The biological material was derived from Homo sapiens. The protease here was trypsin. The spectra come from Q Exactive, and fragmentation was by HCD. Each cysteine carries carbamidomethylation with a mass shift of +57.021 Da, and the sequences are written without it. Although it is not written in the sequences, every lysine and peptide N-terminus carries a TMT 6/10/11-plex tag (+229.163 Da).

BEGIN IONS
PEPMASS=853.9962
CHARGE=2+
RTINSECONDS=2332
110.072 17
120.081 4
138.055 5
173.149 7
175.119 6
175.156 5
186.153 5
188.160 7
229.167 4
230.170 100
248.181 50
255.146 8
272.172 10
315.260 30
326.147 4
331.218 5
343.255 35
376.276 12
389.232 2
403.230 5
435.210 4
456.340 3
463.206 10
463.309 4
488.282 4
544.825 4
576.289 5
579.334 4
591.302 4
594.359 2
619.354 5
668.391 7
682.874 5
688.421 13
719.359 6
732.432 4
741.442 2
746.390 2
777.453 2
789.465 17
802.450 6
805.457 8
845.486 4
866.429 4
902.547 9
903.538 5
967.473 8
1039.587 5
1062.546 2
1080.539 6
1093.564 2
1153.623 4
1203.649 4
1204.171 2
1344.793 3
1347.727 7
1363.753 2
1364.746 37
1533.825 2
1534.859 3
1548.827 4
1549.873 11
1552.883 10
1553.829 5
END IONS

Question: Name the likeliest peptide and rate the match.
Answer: LPNNHIGISFIPR [99%]

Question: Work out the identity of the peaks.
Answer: [(175.119, "y1"), (272.172, "y2"), (619.354, "y5"), (732.432, "y6"), (789.465, "y7"), (902.547, "y8"), (1364.746, "y12"), (682.874, "y12^2"), (343.255, "b1"), (668.391, "b4"), (805.457, "b5"), (488.282, "b7^2"), (544.825, "b8^2"), (255.146, "y2-NH3"), (1347.727, "y12-NH3"), (579.334, "b9-H2O^2"), (315.260, "a1"), (777.453, "a5"), (845.486, "precursor-NH3^2"), (326.147, "int. PNN"), (463.206, "int. PNNH"), (576.289, "int. PNNHI"), (110.072, "imm(H)"), (120.081, "imm(F)"), (230.170, "cleaved tag")]

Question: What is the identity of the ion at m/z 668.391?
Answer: Peak m/z 668.391 -> b4: the first 4 residues (LPNN), charge 1+.

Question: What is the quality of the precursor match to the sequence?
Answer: The theoretical value, m/z 853.9988, yields a relative error of -3.1 ppm.